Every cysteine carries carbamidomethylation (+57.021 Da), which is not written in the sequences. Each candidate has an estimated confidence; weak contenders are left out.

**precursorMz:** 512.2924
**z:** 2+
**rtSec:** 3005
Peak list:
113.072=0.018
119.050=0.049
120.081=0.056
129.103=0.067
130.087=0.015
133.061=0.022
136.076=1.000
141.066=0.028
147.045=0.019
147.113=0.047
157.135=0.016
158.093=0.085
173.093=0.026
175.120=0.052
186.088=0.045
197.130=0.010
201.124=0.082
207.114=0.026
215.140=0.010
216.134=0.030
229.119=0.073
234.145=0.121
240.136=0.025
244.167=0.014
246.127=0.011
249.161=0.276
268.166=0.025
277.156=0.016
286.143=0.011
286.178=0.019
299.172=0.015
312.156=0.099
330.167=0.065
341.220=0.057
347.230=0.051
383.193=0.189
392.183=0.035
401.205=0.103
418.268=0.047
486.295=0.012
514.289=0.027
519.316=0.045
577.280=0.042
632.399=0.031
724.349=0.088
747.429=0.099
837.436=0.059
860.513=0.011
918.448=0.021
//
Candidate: YLDITAISK (near certain, 99%)
Formula: C47H78N10O15; Monoisotopic mass: 1022.5648 Da; Precursor mass error: +5.3 ppm; Intensity explained: 71%; Bonds covered: 8 of 8; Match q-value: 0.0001; Observed mass: 1022.570 Da
Marked peaks: y1-18 (129.103); y1-17 (130.087); Y immonium (136.076); y1 (147.113); internal-TA (173.093); internal-IT-18 (197.130); y4-17(2+) (201.124); internal-IT (215.140); y2-18 (216.134); internal-LD (229.119); y2 (234.145); a2 (249.161); internal-ITA-18 (268.166); b2 (277.156); internal-ITA (286.178); internal-DIT-18 (312.156); internal-DIT (330.167); y3 (347.230); b3 (392.183); internal-DITA (401.205); y4 (418.268); y5 (519.316); y6 (632.399); y7 (747.429); y8 (860.513)

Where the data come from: Conditions of this sample: organism: Treponema sp. T19; material: cell pellet. The proteins had been digested by trypsin. Acquired on Q Exactive.